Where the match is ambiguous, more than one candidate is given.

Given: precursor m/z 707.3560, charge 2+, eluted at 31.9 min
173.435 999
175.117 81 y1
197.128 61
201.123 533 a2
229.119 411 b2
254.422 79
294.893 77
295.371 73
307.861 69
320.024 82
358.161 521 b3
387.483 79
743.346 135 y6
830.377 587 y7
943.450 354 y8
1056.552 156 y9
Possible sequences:
1. DIELISSGNFYR (99%)
Elemental formula: C63H96N16O21
Mass error: +2.7 ppm
Matched intensity: 65%
Backbone bonds with an ion: 6 of 11
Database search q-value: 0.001
Species: Clostridioides difficile

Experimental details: The sample was taken from Clostridioides difficile 630. Sample details: strain: 630; material: cell lysate; extract: RNA-bait pull-down eluate (streptavidin beads). Peptides were produced with trypsin as the protease. Precursors were fragmented using HCD; instrument: Orbitrap Fusion.